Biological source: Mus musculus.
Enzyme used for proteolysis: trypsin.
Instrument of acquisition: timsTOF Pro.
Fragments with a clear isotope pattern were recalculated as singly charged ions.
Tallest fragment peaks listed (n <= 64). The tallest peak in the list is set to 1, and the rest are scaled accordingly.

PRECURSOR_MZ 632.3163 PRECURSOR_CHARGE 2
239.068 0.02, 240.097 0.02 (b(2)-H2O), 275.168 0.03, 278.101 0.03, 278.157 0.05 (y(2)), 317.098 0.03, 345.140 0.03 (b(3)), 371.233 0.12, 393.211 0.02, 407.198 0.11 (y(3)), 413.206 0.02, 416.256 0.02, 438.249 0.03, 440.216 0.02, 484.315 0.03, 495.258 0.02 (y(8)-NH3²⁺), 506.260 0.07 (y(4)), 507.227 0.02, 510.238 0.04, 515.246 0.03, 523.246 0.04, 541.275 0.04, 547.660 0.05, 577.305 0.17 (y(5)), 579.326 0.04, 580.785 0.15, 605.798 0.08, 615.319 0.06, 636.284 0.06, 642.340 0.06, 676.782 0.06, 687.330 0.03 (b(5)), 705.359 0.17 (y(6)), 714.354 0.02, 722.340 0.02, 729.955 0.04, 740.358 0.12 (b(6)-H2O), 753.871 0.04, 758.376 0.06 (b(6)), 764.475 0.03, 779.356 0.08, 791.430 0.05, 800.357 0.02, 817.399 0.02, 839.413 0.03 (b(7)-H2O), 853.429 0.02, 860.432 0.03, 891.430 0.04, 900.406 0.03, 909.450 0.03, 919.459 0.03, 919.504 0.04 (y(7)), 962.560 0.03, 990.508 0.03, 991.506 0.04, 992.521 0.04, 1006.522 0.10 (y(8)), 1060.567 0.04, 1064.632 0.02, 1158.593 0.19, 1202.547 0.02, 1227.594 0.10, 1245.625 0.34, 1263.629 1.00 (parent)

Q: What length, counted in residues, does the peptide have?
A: 10 residues long.

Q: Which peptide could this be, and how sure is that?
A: EQSK(+86.04)QAVEMK (90%)

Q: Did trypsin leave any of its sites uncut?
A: No.

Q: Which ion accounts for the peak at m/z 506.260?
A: The peak at m/z 506.260 belongs to y(4), i.e. the last 4 residues (VEMK), charge 1+.